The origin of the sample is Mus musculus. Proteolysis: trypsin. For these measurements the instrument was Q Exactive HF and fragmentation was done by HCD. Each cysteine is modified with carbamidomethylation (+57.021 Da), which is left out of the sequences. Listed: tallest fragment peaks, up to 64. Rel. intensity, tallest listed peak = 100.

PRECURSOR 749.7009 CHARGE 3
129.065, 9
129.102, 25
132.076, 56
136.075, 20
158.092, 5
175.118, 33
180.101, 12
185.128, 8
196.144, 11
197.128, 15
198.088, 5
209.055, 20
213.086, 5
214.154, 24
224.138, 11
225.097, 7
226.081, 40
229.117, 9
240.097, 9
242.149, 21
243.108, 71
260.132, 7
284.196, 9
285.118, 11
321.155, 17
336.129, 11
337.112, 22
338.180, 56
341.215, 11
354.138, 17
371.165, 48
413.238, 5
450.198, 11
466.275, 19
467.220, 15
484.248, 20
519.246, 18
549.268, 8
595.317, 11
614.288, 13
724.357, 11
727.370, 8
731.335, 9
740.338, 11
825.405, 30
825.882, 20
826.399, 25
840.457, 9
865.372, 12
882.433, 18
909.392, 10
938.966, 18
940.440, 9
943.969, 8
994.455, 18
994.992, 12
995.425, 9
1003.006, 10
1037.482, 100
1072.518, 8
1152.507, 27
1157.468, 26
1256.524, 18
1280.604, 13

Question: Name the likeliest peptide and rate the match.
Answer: {"NQQLINQQKDPDTEEYRK": "very high, 99%"}

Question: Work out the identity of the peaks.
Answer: 129.102 -> y1-H2O, 136.075 -> imm Y, 213.086 -> internal DP, 214.154 -> internal QL-CO, 225.097 -> b2-H2O, 226.081 -> b2-NH3, 242.149 -> internal QL, 243.108 -> b2, 341.215 -> internal LIN, 354.138 -> b3-NH3, 371.165 -> b3, 466.275 -> y3, 467.220 -> b4-NH3, 484.248 -> b4, 519.246 -> y8^2+, 595.317 -> y4, 724.357 -> y5, 825.405 -> y6, 825.882 -> y13^2+, 882.433 -> y14^2+, 938.966 -> y15^2+, 940.440 -> y7, 1003.006 -> y16^2+, 1037.482 -> y8, 1152.507 -> y9, 1280.604 -> y10

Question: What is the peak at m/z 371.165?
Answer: That peak, m/z 371.165, is b3: the first 3 residues (NQQ), charge 1+.

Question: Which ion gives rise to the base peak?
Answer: m/z 1037.482 is labelled y8, which refers to the last 8 residues (PDTEEYRK), charge 1+.

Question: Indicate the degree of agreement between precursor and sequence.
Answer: The calculated m/z is 749.7049, so the error is -5.3 ppm.